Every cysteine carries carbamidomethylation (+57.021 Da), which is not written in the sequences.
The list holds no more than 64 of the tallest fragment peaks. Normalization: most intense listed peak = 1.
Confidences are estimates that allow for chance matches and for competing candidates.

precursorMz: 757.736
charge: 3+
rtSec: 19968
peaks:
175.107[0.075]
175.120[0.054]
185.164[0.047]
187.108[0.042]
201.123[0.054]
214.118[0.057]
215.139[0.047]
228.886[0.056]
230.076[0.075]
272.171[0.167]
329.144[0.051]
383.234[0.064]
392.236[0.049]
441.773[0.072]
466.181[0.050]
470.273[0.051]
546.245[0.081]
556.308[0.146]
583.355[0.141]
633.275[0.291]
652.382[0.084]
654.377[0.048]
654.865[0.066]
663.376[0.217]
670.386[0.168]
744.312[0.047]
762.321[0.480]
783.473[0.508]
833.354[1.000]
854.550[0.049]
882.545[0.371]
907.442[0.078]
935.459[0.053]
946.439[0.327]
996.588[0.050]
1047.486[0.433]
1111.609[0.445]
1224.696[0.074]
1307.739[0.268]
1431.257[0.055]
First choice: RDVVLSIVNDLTIAESNCPR, almost certain
Mods: only the fixed ones; Formula: C95H163N29O33S; Bond coverage: 15 of 19; From protein: Collagen alpha-3(VI) chain (COL6A3, P12111); Protein positions: 2422-2441; Taxon: Homo sapiens; Neutral mass: 2270.186 Da; Cleavage: one end was not made by the enzyme; Stretches of unproven order: R1-V4, N17-C18
Annotated peaks:
175.12	y1
272.17	y2
546.25	y4
633.28	y5
762.32	y6
833.35	y7
946.44	y8
1047.49	y9
470.27	b4
583.36	b5
670.39	b6
783.47	b7
392.24	b7++
882.55	b8
441.77	b8++
996.59	b9
1111.61	b10
556.31	b10++
1224.70	b11
663.38	b12++
744.31	y6-H2O
652.38	b6-H2O
383.23	b7-H2O++
1307.74	b12-H2O
654.38	b12-H2O++
654.87	b12-NH3++
854.55	a8
201.12	internal LS
214.12	internal VN
215.14	internal LT
230.08	internal ND
329.14	internal VND

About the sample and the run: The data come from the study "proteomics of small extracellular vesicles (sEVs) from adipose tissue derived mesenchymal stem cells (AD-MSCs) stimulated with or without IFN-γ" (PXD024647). Sample origin: Homo sapiens. Recorded for this sample: strain: adipose tissue-derived mesenchymal stem cells (passage 4); material: small extracellular vesicles from culture supernatant; treatment: interferon gamma pre-conditioning; medium: serum-free advanced DMEM with GlutaMAX; time: 48 h conditioning; extract: ultracentrifugation-enriched small extracellular vesicles, tryptic digest. The proteins underwent trypsin digestion. MS/MS acquired on Q Exactive HF.